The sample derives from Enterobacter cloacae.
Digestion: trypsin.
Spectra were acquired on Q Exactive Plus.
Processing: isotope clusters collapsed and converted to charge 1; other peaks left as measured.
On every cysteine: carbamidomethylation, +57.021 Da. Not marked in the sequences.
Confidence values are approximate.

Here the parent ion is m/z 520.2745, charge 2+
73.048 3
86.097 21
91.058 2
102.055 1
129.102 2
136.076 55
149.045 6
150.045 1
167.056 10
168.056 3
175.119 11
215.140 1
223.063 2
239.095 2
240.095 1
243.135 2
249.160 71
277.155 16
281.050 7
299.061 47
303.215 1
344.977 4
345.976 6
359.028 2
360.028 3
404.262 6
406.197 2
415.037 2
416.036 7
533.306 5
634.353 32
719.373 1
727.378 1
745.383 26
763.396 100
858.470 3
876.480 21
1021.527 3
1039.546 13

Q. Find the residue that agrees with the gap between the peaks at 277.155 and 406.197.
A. For a gap of 129.042, the match is glutamate (E), with residue mass 129.043.

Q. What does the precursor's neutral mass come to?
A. The m/z less the proton mass (1.00728), all multiplied by 2, is 1038.534 Da.

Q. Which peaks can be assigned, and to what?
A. y1 175.12, y2 303.22, y3 404.26, y4 533.31, y5 634.35, y6 763.40, y7 876.48, b2 277.16, b3 406.20, y6-H2O 745.38, y7-H2O 858.47, a2 249.16, p 1039.55, internal IE-CO 215.14, internal IE 243.14, imm L/I 86.10, imm E 102.06, imm Y 136.08

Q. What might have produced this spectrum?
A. YIETETKR
ID confidence: 99%

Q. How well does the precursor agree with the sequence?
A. Theoretical m/z = 520.2746, thus error = -0.1 ppm.